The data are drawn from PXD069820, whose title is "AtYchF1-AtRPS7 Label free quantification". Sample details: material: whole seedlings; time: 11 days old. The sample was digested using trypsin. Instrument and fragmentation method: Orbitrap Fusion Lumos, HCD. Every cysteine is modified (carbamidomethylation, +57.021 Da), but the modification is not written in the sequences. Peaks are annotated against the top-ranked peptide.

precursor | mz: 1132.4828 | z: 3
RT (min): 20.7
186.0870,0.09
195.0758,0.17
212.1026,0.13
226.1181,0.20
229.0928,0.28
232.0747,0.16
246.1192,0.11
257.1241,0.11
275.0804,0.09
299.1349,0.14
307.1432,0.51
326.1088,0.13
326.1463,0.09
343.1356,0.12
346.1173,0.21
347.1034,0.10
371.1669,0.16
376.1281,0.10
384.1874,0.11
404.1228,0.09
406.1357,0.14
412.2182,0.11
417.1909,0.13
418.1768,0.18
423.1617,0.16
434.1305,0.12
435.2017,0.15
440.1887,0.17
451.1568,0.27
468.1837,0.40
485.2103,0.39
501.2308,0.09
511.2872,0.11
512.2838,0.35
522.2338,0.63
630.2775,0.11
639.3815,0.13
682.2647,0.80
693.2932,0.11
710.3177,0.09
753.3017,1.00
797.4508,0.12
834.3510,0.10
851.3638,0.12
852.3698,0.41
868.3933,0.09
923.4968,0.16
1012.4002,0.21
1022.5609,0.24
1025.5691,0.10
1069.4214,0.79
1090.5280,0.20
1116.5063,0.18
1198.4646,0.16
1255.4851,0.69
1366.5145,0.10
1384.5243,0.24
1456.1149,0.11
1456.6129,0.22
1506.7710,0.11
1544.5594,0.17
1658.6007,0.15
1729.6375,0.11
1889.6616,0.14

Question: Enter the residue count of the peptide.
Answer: It has 31 residues.

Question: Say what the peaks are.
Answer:
307.14 → y2 +CK
435.20 → y3 +Q
522.23 → y4 +S
682.26 → y5 +C
753.30 → y6 +A
852.37 → y7 +V
1012.40 → y8 +C
1069.42 → y9 +G
1198.46 → y10 +E
1255.49 → y11 +G
1384.52 → y12 +E
1544.56 → y13 +C
1658.60 → y14 +N
1729.64 → y15 +A
1889.66 → y16 +C
1456.11 → y26^2
257.12 → b3 +AAN
371.17 → b4 +N
485.21 → b5 +N
710.32 → b7 +PQ
868.39 → b9 +GT
1506.77 → b15
417.19 → y3-H2O
418.18 → y3-NH3
834.35 → y7-H2O
1366.51 → y12-H2O
468.18 → b5-NH3
693.29 → b7-NH3
851.36 → b9-NH3
186.09 → int(AN)
212.10 → int(NP)
226.12 → int(PQ)
229.09 → int(NN)
232.07 → int(CA)
275.08 → int(NC)
299.13 → int(PNS)
326.15 → int(NNP)
343.14 → int(NNN)
346.12 → int(CAN)
347.10 → int(CEG)
376.13 → int(CSQ)
384.19 → int(PQGT)
404.12 → int(NCE)
412.22 → int(PNSL)
440.19 → int(NNNP)
511.29 → int(PNSLV)
512.28 → int(PQGTK)
1456.61 → y26^2 iso1

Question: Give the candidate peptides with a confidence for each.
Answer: AANNNPQGTKPNSLVCANCEGEGCVACSQCK
Estimated probability: 0.99
Other candidates: none close

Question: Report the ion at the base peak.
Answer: m/z 753.3017 is y6: the last 6 residues (ACSQCK), charge 1+.

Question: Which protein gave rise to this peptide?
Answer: Protein BUNDLE SHEATH DEFECTIVE 2, chloroplastic (BSD2, Q9SN73), residues 57 to 87 (other genes whose proteins hold it: 1).